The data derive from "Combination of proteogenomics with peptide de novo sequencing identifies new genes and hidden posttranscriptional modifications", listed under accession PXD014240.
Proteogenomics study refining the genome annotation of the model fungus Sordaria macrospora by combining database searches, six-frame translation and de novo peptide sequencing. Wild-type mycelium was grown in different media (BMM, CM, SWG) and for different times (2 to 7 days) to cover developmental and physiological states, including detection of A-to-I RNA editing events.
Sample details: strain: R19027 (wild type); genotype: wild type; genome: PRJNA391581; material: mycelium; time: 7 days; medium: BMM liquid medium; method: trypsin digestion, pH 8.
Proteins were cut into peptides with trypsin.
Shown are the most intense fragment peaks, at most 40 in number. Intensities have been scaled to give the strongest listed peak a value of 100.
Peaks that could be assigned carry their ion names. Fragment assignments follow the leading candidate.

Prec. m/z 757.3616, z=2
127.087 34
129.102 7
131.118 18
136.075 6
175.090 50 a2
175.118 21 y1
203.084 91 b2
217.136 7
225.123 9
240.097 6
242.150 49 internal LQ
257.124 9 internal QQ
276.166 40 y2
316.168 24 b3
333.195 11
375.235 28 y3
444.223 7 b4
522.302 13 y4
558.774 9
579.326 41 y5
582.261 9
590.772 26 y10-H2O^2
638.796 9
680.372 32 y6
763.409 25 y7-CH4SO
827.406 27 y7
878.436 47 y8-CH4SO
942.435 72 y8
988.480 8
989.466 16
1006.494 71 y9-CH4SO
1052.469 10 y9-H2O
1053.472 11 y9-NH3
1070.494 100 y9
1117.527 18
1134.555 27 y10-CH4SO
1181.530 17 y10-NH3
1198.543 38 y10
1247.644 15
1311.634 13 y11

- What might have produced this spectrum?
  AMLQQDM[Oxidation]TGFVTR
Confidence: firm

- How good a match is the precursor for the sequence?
  The computed m/z is 757.3605; the error is therefore +1.4 ppm.

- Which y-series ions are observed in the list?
  y1, y2, y3, y4, y5, y6, y7, y8, y9, y10 and y11.

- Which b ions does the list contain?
  b2, b3 and b4.

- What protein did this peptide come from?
  Peptide hydrolase (SMACR_01126, A0A8S8ZU21), residues 272 to 284.